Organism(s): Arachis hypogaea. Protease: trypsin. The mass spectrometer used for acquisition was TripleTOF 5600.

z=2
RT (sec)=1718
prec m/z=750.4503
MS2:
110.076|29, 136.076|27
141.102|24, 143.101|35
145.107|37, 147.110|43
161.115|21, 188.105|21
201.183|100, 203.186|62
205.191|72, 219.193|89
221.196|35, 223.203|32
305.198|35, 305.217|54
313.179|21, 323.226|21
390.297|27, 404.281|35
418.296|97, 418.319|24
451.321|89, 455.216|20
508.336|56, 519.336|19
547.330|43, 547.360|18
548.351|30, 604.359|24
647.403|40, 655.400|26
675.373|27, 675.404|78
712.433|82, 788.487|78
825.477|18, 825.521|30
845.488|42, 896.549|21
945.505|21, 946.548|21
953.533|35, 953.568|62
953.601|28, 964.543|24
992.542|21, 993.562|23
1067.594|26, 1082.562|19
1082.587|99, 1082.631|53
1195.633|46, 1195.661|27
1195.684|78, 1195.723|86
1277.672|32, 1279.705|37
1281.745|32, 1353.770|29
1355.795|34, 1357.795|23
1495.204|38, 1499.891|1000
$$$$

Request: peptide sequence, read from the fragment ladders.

For precursor m/z 750.4503 and charge 2+: neutral mass 1498.886 Da.

y ladder (C-terminus first), start = water + proton (19.018):
y1 451.321: +432.303 = K(+304.21)
y2 508.336: +57.015 = G
y3 655.400: +147.064 = F
y4 712.433: +57.033 = G
y5 825.521: +113.088 = L/I
y6 896.549: +71.028 = A
y7 953.568: +57.019 = G
Subtracting the last y ion from MH+: 546.33 = a mass that would fit E + L/I, or N + Q, after taking off the terminal +304.21

b series, read from the N-terminus, starting from a proton (1.007):
b1 418.296: +417.289 = L/I with the terminal +304.21
b2 547.330: +129.034 = E
b3 604.359: +57.029 = G
b4 675.404: +71.045 = A
b5 788.487: +113.083 = L/I

The matched peptide reads [iTRAQ8plex]-IEGAIGFGK[iTRAQ8plex] and has a calculated mass of 1498.897 Da. Caveat: nothing in these steps tells L from I.

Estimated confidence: 0.99
Annotation: 1499.891 precursor, 418.296 b1, 451.321 y1, 712.433 y4, 788.487 b5, 675.404 b4, 953.568 y7, 508.336 y2, 1082.631 y8, 547.330 b2, 845.488 b6, 647.403 a4, 825.521 y5, 390.297 a1, 655.400 y3, 604.359 b3, 896.549 y6, 519.336 a2